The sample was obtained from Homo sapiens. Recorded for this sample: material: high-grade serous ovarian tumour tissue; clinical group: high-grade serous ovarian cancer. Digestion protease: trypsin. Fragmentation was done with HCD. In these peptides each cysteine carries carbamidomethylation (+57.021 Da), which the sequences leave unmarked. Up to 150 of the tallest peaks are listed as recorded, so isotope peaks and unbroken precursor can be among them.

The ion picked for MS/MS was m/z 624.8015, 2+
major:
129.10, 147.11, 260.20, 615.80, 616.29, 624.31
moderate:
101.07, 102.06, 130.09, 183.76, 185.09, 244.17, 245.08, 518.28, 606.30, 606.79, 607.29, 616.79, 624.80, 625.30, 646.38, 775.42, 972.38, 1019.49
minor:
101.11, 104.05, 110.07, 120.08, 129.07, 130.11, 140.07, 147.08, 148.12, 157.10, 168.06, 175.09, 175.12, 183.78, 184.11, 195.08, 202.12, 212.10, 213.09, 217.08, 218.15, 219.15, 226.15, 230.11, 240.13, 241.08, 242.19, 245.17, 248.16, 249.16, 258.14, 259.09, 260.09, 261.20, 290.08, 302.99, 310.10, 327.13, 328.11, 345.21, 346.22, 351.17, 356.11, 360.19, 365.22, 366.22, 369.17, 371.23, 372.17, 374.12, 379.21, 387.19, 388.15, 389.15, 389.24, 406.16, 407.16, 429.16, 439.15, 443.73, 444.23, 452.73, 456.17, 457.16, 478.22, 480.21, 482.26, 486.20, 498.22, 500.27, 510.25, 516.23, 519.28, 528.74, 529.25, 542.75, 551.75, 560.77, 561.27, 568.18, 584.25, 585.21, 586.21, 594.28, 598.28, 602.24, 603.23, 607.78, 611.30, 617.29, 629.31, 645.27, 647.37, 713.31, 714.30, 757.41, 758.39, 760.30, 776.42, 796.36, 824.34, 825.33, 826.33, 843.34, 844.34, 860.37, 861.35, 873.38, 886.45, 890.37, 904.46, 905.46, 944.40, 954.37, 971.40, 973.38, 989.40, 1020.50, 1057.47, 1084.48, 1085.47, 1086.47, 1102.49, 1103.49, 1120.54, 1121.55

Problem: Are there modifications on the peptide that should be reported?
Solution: None to report.

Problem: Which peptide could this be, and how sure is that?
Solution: QTDEEKEELK
How sure: 99%

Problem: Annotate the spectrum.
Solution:
ion	m/z
a1	101.07
immonium K	101.11
immonium E	102.06
y1-H2O	129.10
y1-NH3	130.09
y1-H2O isotope	130.11
y1	147.11
y1 isotope	148.12
a2	202.12
b2-H2O	212.10
b2-NH3	213.09
internal TD	217.08
b2	230.11
internal EK-H2O	240.13
internal EE-H2O	241.08
y2-H2O	242.19
internal DE	245.08
internal EK	258.14
internal EE	259.09
internal EE isotope	260.09
y2	260.20
y2 isotope	261.20
b3-H2O	327.13
b3-NH3	328.11
internal DEE-H2O	356.11
internal EEK-H2O	369.17
y3-H2O	371.23
internal EEL	372.17
internal DEE	374.12
y6-H2O 2+	379.21
internal EEK	387.19
y3	389.24
y7-H2O 2+	443.73
y7-H2O 2+ isotope	444.23
y7 2+	452.73
b4-H2O	456.17
b4-NH3	457.16
b8-H2O 2+	486.20
y4-H2O	500.27
y8 2+	510.25
internal EEKE	516.23
y4	518.28
y4 isotope	519.28
b9-H2O 2+	542.75
b9 2+	551.75
y9 2+	560.77
y9 2+ isotope	561.27
b5-H2O	585.21
b5	603.23
parent-H2O 2+	615.80
parent-NH3 2+	616.29
parent-NH3 2+ isotope	616.79
parent-NH3 2+ 2nd isotope	617.29
parent 2+	624.80
y5	646.38
y5 isotope	647.37
b6-H2O	713.31
b6-NH3	714.30
y6-H2O	757.41
y6	775.42
b7-NH3	843.34
b7-NH3 isotope	844.34
b7	860.37
y7-H2O	886.45
y7	904.46
b8-H2O	971.40
b8-NH3	972.38
b8-NH3 isotope	973.38
b8	989.40
y8	1019.49
y8 isotope	1020.50
b9-H2O	1084.48
b9-NH3	1085.47
b9-NH3 isotope	1086.47
b9	1102.49
y9	1120.54
y9 isotope	1121.55